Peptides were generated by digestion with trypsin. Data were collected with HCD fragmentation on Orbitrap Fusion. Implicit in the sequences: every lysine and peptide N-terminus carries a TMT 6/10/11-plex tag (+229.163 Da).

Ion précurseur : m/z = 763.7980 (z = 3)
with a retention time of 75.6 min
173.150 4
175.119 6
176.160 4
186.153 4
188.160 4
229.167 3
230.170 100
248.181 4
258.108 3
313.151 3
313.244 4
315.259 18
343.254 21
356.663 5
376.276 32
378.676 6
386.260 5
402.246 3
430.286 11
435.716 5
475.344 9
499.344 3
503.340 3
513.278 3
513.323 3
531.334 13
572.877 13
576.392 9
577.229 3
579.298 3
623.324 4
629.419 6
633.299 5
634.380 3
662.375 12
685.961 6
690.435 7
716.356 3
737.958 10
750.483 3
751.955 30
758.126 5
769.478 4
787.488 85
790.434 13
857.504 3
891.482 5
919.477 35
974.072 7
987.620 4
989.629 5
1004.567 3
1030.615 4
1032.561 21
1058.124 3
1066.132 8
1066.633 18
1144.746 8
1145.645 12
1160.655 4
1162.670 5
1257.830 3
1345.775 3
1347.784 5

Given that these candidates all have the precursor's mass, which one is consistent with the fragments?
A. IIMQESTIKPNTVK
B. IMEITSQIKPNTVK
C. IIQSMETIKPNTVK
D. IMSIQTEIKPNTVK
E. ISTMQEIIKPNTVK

ISTMQEIIKPNTVK, option E. b and y ions that find a matching peak: 15 for A, 15 for B, 15 for C, 15 for D and 22 for E.

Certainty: confident
Ion assignments:
230.170 tag ion
258.108 int(QE)
313.151 int(PNT)
315.259 a1
343.254 b1
376.276 y1
430.286 b2
475.344 y2
503.340 a3
513.323 b3-H2O
531.334 b3
572.877 y6 2+
576.392 y3
629.419 y7 2+
634.380 a4
662.375 b4
685.961 y8 2+
690.435 y4
750.483 y9 2+
751.955 b9 2+
758.126 precursor-NH3 3+
769.478 y5-H2O
787.488 y5
790.434 b5
857.504 b11 2+
891.482 a6
919.477 b6
974.072 y13 2+
1004.567 a7
1032.561 b7
1144.746 y6
1145.645 b8
1257.830 y7